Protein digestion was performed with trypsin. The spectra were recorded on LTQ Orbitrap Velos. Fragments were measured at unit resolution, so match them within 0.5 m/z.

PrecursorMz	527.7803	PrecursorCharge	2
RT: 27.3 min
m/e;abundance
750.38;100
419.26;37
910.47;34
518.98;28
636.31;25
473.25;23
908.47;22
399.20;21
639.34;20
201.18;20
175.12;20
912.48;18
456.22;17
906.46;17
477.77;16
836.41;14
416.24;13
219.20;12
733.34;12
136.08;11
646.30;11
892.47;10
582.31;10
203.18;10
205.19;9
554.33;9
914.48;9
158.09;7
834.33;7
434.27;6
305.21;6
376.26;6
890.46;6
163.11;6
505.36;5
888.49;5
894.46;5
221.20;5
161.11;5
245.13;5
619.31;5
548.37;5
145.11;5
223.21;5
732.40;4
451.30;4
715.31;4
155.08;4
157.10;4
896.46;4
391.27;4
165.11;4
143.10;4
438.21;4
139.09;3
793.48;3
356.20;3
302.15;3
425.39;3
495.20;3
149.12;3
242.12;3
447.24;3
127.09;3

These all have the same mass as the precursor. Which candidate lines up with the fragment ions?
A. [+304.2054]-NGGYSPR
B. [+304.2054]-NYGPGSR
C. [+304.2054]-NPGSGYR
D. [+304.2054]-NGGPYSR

B - [+304.2054]-NYGPGSR.

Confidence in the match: 0.95
Annotation: y1 +R = 175.12, y4 +PGS = 416.24, y5 +G = 473.25, y6 +Y = 636.31, b1 +[+304.2054]-N = 419.26, b2 +Y = 582.31, b3 +G = 639.34, b5 +PG = 793.48, y1-H2O = 157.10, y1-NH3 = 158.09, y2-NH3 = 245.13, y3-NH3 = 302.15, y4-NH3 = 399.20, y5-NH3 = 456.22, y6-NH3 = 619.31, a1 = 391.27, a2 = 554.33, precursor-H2O(2+) = 518.98, Y immonium = 136.08